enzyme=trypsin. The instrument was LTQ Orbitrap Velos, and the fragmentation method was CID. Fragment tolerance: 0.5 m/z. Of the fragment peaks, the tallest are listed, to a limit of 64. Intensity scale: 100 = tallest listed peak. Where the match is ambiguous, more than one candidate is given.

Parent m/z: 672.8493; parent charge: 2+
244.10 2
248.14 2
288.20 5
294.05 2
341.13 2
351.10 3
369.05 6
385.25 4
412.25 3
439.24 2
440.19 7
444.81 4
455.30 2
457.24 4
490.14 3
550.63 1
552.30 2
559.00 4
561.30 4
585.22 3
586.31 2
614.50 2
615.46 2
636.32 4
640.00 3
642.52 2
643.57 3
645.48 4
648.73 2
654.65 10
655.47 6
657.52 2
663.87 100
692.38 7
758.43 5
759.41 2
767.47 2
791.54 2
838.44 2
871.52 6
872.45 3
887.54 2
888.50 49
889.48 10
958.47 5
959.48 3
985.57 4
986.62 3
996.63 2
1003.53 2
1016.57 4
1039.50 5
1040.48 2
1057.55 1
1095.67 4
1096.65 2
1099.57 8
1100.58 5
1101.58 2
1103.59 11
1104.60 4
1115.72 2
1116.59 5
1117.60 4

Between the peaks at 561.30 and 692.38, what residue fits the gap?
Measured gap 131.08 versus residue mass 131.04: a match to methionine (M).

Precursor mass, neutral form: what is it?
Computed: 1343.684 Da. Method: (m/z − 1.00728) × 2.

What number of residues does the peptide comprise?
13 residues long.

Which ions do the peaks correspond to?
288.20: y2, 490.14: y4, 561.30: y5, 692.38: y6, 888.50: y8, 444.81: y8^2, 1016.57: y10, 1103.59: y11, 552.30: y11^2, 457.24: b5, 1057.55: b11, 385.25: y3-H2O, 871.52: y8-NH3, 440.19: b5-NH3, 636.32: b7-NH3, 838.44: b9-NH3, 1039.50: b11-H2O, 663.87: p-H2O^2, 872.45: y8-NH3 13C, 889.48: y8 13C, 1104.60: y11 13C

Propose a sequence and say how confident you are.
QLSGAPVMASDLR
P(correct): 99%

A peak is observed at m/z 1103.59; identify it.
The ion observed at m/z 1103.59 is y11. It represents the last 11 residues (SGAPVMASDLR), charge 1+.

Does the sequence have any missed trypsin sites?
None.

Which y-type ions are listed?
y2, y4, y5, y6, y8, y10 and y11.

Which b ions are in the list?
b5 and b11.